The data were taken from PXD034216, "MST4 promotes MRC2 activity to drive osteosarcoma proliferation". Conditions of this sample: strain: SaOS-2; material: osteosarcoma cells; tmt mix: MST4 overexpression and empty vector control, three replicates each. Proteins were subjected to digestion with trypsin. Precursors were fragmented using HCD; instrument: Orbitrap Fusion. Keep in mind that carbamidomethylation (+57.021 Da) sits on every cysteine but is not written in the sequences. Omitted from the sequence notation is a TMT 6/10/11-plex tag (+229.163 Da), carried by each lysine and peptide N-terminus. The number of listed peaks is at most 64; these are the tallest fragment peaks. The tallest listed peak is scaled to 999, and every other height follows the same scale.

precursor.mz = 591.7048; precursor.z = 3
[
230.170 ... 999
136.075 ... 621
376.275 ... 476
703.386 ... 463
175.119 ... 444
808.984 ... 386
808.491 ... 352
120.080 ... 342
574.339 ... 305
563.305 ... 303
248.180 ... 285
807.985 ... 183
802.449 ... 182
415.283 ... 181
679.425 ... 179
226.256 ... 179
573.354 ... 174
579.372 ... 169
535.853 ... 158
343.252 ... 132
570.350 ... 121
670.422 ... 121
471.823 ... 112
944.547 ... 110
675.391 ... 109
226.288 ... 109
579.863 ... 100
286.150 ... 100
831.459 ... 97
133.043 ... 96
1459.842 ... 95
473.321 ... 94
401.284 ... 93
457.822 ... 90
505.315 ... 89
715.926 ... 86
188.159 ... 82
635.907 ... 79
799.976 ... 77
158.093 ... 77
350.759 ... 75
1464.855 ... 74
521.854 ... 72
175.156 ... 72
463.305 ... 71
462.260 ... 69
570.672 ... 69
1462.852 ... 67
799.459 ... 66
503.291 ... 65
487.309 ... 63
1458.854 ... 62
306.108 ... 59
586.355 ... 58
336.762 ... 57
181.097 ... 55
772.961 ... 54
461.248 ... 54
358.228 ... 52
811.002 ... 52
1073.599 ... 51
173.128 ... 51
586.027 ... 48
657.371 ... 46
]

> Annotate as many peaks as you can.
y1 175.12 | y4 503.29 | y7 831.46 | y8 944.55 | y9 1073.60 | y10²⁺ 715.93 | b1 343.25 | b2²⁺ 350.76 | b3²⁺ 415.28 | b4²⁺ 471.82 | b5²⁺ 535.85 | b6²⁺ 579.37 | b7²⁺ 635.91 | b8²⁺ 679.43 | y1-NH3 158.09 | y2-NH3 286.15 | b4-NH3²⁺ 463.31 | b8-H2O²⁺ 670.42 | p-NH3³⁺ 586.03 | whole tag 230.17

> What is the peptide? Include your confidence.
1. LKELQSLSLQR [confident]

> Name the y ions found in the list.
y1, y4, y7, y8, y9 and y10.

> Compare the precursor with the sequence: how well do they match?
m/z calculated: 591.7048. Resulting error: 0.0 ppm.